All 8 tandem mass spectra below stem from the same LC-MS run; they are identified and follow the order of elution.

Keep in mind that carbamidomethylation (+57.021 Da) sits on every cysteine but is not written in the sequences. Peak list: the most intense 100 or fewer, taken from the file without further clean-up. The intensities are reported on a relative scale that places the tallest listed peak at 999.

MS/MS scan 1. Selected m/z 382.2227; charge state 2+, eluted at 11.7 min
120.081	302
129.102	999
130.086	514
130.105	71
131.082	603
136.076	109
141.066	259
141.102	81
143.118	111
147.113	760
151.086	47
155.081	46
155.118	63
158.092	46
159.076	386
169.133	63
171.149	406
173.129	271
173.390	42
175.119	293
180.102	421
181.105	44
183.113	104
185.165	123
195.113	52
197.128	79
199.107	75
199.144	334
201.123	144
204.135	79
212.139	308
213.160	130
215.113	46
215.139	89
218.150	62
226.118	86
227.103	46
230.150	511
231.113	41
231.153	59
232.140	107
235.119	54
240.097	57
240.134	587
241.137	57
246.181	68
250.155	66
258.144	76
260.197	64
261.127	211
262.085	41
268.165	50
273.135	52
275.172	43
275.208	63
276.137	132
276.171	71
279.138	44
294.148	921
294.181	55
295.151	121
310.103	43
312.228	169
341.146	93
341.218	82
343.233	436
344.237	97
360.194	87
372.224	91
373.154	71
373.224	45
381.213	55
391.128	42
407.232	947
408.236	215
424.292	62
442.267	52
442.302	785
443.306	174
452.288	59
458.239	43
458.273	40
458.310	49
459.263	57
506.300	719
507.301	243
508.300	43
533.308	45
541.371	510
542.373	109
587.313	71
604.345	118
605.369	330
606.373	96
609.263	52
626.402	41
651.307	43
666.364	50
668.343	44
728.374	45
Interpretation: GTVVLM(ox)K, confident
Mods: oxidation on M6; Backbone bonds with an ion: 5 of 6; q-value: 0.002; Precursor neutral mass: 762.431 Da; Residues whose order the peaks leave open: G1-T2
Ion assignments: 129.102 (y1-H2O), 130.086 (y1-NH3), 130.105 (y1-H2O iso1), 131.082 (a2), 141.066 (b2-H2O), 147.113 (y1), 159.076 (b2), 230.150 (a3), 231.153 (a3 iso1), 240.134 (b3-H2O), 241.137 (b3-H2O iso1), 258.144 (b3), 276.137 (y2-H2O), 294.148 (y2), 295.151 (y2 iso1), 312.228 (internal VVL), 343.233 (y3-CH4SO), 344.237 (y3-CH4SO iso1), 360.194 (internal VLM(ox)), 407.232 (y3), 408.236 (y3 iso1), 442.302 (y4-CH4SO), 443.306 (y4-CH4SO iso1), 452.288 (b5-H2O), 459.263 (internal VVLM(ox)), 506.300 (y4), 507.301 (y4 iso1), 508.300 (y4 iso2), 541.371 (y5-CH4SO), 542.373 (y5-CH4SO iso1), 605.369 (y5), 606.373 (y5 iso1)

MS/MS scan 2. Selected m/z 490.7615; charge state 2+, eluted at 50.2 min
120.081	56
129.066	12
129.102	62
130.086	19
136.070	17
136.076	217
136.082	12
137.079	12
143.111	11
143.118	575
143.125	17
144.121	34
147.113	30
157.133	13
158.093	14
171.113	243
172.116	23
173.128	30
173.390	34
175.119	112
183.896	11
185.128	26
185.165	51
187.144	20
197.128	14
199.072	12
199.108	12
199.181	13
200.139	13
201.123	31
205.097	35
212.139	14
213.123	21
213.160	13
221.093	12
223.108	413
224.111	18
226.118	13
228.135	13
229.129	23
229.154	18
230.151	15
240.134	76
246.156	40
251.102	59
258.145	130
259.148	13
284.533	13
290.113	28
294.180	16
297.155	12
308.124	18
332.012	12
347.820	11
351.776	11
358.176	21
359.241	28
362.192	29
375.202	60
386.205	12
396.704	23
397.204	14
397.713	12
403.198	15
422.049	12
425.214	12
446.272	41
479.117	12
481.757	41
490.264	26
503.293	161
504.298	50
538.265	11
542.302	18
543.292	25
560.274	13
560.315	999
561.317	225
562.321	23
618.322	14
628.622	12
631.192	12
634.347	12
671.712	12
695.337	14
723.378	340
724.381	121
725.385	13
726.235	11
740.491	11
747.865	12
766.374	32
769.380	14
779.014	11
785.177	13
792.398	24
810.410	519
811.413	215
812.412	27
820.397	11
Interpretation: GLSYGGSLAR, confident
Mods: none; Backbone bonds with an ion: 8 of 9; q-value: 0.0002; Precursor neutral mass: 979.508 Da; Residues whose order the peaks leave open: G1-L2
Ion assignments: 136.076 (immonium Y), 137.079 (immonium Y iso1), 143.118 (a2), 144.121 (a2 iso1), 157.133 (internal LA-CO), 158.093 (y1-NH3), 171.113 (b2), 172.116 (b2 iso1), 173.128 (internal LS-CO), 175.119 (y1), 185.128 (internal LA), 201.123 (internal LS), 221.093 (internal YG), 223.108 (internal SY-CO), 224.111 (internal SY-CO iso1), 229.129 (y2-NH3), 230.151 (a3), 240.134 (b3-H2O), 246.156 (y2), 251.102 (internal SY), 258.145 (b3), 259.148 (b3 iso1), 290.113 (internal SYG-H2O), 308.124 (internal SYG), 359.241 (y3), 362.192 (y7^2), 396.704 (y8-H2O^2), 397.204 (y8-H2O^2 iso1), 403.198 (b4-H2O), 446.272 (y4), 481.757 (precursor-H2O^2), 503.293 (y5), 504.298 (y5 iso1), 542.302 (y6-H2O), 543.292 (y6-NH3), 560.315 (y6), 561.317 (y6 iso1), 562.321 (y6 iso2), 723.378 (y7), 724.381 (y7 iso1), 725.385 (y7 iso2), 792.398 (y8-H2O), 810.410 (y8), 811.413 (y8 iso1), 812.412 (y8 iso2)

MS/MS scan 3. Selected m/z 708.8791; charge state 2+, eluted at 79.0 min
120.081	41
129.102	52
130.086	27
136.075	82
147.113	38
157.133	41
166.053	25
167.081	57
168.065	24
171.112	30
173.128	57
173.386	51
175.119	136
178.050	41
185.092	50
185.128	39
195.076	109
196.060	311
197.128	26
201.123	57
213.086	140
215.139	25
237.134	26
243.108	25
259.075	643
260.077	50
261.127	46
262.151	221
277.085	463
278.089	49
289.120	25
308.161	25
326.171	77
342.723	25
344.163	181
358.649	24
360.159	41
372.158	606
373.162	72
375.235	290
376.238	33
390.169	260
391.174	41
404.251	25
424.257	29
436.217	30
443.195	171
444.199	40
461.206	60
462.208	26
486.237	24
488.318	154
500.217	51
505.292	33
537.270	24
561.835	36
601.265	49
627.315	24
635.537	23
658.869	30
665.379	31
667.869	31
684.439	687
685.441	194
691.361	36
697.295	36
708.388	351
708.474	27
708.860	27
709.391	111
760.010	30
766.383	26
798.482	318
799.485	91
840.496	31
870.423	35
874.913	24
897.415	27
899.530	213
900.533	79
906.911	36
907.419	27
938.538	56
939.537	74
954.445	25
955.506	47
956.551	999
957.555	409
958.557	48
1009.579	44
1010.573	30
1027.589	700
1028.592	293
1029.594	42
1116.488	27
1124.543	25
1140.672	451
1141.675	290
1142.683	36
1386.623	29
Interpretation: EM(ox)LAGTNPVIISR, confident
Mods: oxidation on M2; Backbone bonds with an ion: 10 of 12; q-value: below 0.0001; Precursor neutral mass: 1415.744 Da; Residues whose order the peaks leave open: E1-M2, P8-V9
Ion assignments: 157.133 (internal LA-CO), 173.128 (internal IS-CO), 175.119 (y1), 185.128 (internal LA), 197.128 (internal PV), 201.123 (internal IS), 213.086 (b2-CH4SO), 259.075 (b2-H2O), 260.077 (b2-H2O iso1), 261.127 (internal M(ox)L), 262.151 (y2), 277.085 (b2), 278.089 (b2 iso1), 326.171 (b3-CH4SO), 342.723 (y6^2), 372.158 (b3-H2O), 373.162 (b3-H2O iso1), 375.235 (y3), 376.238 (y3 iso1), 390.169 (b3), 391.174 (b3 iso1), 424.257 (internal NPVI), 443.195 (b4-H2O), 444.199 (b4-H2O iso1), 461.206 (b4), 462.208 (b4 iso1), 488.318 (y4), 500.217 (b5-H2O), 505.292 (y10-H2O^2), 561.835 (y11-H2O^2), 601.265 (b6-H2O), 684.439 (y6), 685.441 (y6 iso1), 798.482 (y7), 799.485 (y7 iso1), 899.530 (y8), 900.533 (y8 iso1), 938.538 (y9-H2O), 956.551 (y9), 957.555 (y9 iso1), 958.557 (y9 iso2), 1009.579 (y10-H2O), 1010.573 (y10-H2O iso1), 1027.589 (y10), 1028.592 (y10 iso1), 1029.594 (y10 iso2), 1140.672 (y11), 1141.675 (y11 iso1), 1142.683 (y11 iso2)

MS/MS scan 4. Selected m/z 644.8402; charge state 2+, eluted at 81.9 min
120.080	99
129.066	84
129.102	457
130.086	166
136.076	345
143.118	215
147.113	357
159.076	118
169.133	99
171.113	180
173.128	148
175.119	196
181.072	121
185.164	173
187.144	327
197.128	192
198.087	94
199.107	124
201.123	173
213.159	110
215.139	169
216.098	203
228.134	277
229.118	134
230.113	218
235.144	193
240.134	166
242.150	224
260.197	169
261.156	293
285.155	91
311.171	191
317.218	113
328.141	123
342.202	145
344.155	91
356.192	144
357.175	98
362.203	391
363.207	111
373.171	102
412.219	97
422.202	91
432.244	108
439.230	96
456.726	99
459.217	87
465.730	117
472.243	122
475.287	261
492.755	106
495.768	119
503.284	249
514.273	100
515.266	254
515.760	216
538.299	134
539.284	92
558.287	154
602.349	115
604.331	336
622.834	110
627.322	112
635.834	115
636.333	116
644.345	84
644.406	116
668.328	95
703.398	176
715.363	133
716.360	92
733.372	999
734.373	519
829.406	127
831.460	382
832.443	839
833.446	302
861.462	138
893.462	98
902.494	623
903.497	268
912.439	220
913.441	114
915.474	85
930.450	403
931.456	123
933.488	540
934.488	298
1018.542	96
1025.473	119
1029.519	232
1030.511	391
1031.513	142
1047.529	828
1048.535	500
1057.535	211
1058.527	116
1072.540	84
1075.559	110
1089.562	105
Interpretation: AGINTVEELTNK, confident
Mods: none; Backbone bonds with an ion: 10 of 11; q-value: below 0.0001; Precursor neutral mass: 1287.666 Da; Residues whose order the peaks leave open: A1-G2
Ion assignments: 129.066 (b2), 129.102 (y1-H2O), 130.086 (y1-NH3), 147.113 (y1), 242.150 (b3), 261.156 (y2), 285.155 (internal GIN), 356.192 (b4), 362.203 (y3), 363.207 (y3 iso1), 439.230 (b5-H2O), 475.287 (y4), 515.266 (y9-H2O^2), 515.760 (y9-NH3^2), 538.299 (b6-H2O), 539.284 (b6-NH3), 604.331 (y5), 635.834 (precursor-H2O^2), 636.333 (precursor-NH3^2), 668.328 (b7-NH3), 715.363 (y6-H2O), 716.360 (y6-H2O iso1), 733.372 (y6), 734.373 (y6 iso1), 832.443 (y7), 833.446 (y7 iso1), 915.474 (y8-H2O), 933.488 (y8), 934.488 (y8 iso1), 1029.519 (y9-H2O), 1030.511 (y9-NH3), 1031.513 (y9-NH3 iso1), 1047.529 (y9), 1048.535 (y9 iso1)

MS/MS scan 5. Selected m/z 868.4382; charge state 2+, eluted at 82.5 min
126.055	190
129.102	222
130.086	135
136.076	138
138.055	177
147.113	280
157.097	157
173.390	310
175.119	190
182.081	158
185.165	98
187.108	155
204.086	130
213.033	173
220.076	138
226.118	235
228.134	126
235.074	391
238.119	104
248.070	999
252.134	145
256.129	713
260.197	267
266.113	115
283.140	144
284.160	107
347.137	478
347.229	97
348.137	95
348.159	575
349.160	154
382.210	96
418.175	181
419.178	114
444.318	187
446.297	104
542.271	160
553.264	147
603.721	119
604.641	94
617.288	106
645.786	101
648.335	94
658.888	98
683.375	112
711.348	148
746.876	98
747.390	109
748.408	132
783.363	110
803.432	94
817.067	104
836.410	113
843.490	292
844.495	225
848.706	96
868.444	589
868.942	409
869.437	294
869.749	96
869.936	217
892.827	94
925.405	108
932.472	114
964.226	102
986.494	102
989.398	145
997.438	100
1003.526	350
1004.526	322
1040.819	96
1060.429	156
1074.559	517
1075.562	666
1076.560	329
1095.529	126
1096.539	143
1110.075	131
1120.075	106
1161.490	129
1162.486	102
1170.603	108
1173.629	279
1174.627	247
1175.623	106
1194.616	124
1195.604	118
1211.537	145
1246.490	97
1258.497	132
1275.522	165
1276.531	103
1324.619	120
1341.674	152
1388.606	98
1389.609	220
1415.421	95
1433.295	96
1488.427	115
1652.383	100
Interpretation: LGSHFVYENQDVSIK, probable
Mods: none; Backbone bonds with an ion: 9 of 14; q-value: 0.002; Precursor neutral mass: 1734.862 Da; Residues whose order the peaks leave open: L1-H4, N9-D11
Ion assignments: 129.102 (y1-H2O), 130.086 (y1-NH3), 136.076 (immonium Y), 147.113 (y1), 260.197 (y2), 347.229 (y3), 446.297 (y4), 542.271 (b5), 645.786 (b11^2), 803.432 (y7), 932.472 (y8), 1095.529 (y9), 1096.539 (y9 iso1), 1194.616 (y10), 1341.674 (y11)

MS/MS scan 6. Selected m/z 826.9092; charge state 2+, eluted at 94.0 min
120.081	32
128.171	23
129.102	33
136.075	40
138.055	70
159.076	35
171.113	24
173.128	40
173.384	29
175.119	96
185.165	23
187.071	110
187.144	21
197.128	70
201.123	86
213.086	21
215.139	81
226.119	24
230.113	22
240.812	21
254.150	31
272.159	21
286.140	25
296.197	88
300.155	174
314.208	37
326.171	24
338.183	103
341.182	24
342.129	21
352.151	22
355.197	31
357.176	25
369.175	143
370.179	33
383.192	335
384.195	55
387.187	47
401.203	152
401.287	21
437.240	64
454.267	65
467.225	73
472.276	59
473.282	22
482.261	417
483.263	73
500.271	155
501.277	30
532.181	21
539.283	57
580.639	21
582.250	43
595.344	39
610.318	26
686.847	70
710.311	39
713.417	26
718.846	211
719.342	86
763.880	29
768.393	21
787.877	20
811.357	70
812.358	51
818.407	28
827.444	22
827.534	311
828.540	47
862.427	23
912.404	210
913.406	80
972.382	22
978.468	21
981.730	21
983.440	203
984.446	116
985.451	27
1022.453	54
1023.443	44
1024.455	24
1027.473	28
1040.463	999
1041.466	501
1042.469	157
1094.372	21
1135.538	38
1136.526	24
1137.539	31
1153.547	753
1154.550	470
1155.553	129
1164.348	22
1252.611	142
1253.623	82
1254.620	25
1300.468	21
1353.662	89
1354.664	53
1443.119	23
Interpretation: GEITVIGATTQDEYR, confident
Mods: none; Backbone bonds with an ion: 13 of 14; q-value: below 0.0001; Precursor neutral mass: 1651.804 Da; Residues whose order the peaks leave open: G1-E2
Ion assignments: 136.075 (immonium Y), 159.076 (a2), 171.113 (internal IG), 173.128 (internal TV-CO), 175.119 (y1), 187.071 (b2), 187.144 (internal IT-CO), 197.128 (internal IT-H2O), 201.123 (internal TV), 215.139 (internal IT), 230.113 (internal TQ), 272.159 (a3), 296.197 (internal ITV-H2O), 300.155 (b3), 314.208 (internal ITV), 338.183 (y2), 383.192 (b4-H2O), 384.195 (b4-H2O iso1), 401.203 (b4), 467.225 (y3), 472.276 (a5), 473.282 (a5 iso1), 482.261 (b5-H2O), 483.263 (b5-H2O iso1), 500.271 (b5), 501.277 (b5 iso1), 582.250 (y4), 595.344 (b6-H2O), 710.311 (y5), 811.357 (y6), 812.358 (y6 iso1), 912.404 (y7), 913.406 (y7 iso1), 983.440 (y8), 984.446 (y8 iso1), 985.451 (y8 iso2), 1022.453 (y9-H2O), 1023.443 (y9-NH3), 1040.463 (y9), 1041.466 (y9 iso1), 1042.469 (y9 iso2), 1135.538 (y10-H2O), 1136.526 (y10-NH3), 1137.539 (y10-NH3 iso1), 1153.547 (y10), 1154.550 (y10 iso1), 1155.553 (y10 iso2), 1252.611 (y11), 1253.623 (y11 iso1), 1254.620 (y11 iso2), 1353.662 (y12), 1354.664 (y12 iso1)

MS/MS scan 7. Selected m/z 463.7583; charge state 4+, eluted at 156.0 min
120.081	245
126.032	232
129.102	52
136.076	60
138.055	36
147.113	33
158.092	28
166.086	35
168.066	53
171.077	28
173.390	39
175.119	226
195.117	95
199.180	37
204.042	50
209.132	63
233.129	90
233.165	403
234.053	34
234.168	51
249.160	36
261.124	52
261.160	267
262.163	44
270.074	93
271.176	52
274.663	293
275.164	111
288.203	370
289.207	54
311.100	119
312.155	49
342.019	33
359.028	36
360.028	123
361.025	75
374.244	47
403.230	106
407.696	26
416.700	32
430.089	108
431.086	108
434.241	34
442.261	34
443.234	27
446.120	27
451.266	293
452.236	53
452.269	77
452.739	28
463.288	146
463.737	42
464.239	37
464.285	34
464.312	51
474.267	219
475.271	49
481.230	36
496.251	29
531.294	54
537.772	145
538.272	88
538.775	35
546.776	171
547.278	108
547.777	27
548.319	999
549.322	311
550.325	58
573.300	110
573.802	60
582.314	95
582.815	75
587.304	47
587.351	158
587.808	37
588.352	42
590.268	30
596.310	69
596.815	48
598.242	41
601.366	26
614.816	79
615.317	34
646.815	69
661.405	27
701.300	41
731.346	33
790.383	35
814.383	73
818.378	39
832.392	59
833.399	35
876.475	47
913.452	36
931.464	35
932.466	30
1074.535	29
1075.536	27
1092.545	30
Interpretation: LFILDHHDSLLPYLR, confident
Mods: none; Backbone bonds with an ion: 9 of 14; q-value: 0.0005; Precursor neutral mass: 1851.004 Da; Residues whose order the peaks leave open: L1-F2, L4-H7, S9-L10
Ion assignments: 120.081 (immonium F), 136.076 (immonium Y), 158.092 (y1-NH3), 175.119 (y1), 233.129 (internal PY-CO), 233.165 (a2), 234.168 (a2 iso1), 261.124 (internal PY), 261.160 (b2), 262.163 (b2 iso1), 271.176 (y2-NH3), 274.663 (y4^2), 275.164 (y4^2 iso1), 288.203 (y2), 289.207 (y2 iso1), 374.244 (b3), 434.241 (y3-NH3), 451.266 (y3), 452.269 (y3 iso1), 496.251 (b8^2), 531.294 (y13^3), 548.319 (y4), 549.322 (y4 iso1), 550.325 (y4 iso2), 587.304 (b10-H2O^2), 587.808 (b10-H2O^2 iso1), 596.310 (b10^2), 596.815 (b10^2 iso1), 661.405 (y5), 876.475 (b7)

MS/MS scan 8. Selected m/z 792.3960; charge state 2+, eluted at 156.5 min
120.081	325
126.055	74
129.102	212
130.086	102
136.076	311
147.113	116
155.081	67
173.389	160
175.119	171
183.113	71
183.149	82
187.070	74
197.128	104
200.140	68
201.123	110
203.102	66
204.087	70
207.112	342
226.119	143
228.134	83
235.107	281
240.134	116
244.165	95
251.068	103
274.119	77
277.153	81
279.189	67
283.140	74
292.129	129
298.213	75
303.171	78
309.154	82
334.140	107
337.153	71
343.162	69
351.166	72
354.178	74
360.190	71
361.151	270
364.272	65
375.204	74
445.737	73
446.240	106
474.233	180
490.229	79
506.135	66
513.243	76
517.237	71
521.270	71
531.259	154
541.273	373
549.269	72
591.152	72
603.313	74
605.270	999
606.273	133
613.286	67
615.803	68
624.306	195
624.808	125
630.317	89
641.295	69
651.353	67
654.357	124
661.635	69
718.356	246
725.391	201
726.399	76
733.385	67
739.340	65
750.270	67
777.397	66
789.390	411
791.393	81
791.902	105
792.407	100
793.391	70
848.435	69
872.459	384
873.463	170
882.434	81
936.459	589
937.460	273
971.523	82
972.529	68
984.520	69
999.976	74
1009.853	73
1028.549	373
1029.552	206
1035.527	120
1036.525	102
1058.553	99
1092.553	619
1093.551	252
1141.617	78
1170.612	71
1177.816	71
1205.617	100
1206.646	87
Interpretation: SFGSIGVFAIPEM(ox)GR, confident
Mods: oxidation on M13; Backbone bonds with an ion: 10 of 14; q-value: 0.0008; Precursor neutral mass: 1582.777 Da; Residues whose order the peaks leave open: S1-F2, S4-I5, P11-E12, M13-G14
Ion assignments: 120.081 (immonium F), 175.119 (y1), 183.113 (internal SI-H2O), 201.123 (internal SI), 207.112 (a2), 235.107 (b2), 274.119 (b3-H2O), 292.129 (b3), 361.151 (b4-H2O), 375.204 (internal GVFA), 474.233 (b5-H2O), 521.270 (a6), 531.259 (b6-H2O), 541.273 (y5-CH4SO), 549.269 (b6), 605.270 (y5), 606.273 (y5 iso1), 654.357 (y6-CH4SO), 718.356 (y6), 725.391 (y7-CH4SO), 726.399 (y7-CH4SO iso1), 777.397 (b8-H2O), 789.390 (y7), 848.435 (b9-H2O), 872.459 (y8-CH4SO), 873.463 (y8-CH4SO iso1), 936.459 (y8), 937.460 (y8 iso1), 971.523 (y9-CH4SO), 972.529 (y9-CH4SO iso1), 1028.549 (y10-CH4SO), 1029.552 (y10-CH4SO iso1), 1035.527 (y9), 1036.525 (y9 iso1), 1092.553 (y10), 1093.551 (y10 iso1), 1205.617 (b12)

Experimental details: Label-free metaproteomics of stool microbes from healthy volunteers and ulcerative colitis patients, run in parallel with 16S rRNA sequencing, to find proteins differing between the groups. A subset of samples was also enriched with a biotinylated fluorophosphonate probe to profile active serine hydrolases. Sample conditions: organism: human gut microbiota; material: fecal microbes (stool). Peptides were generated by digestion with trypsin. The instrument in this experiment was Orbitrap Fusion; ions were fragmented by HCD.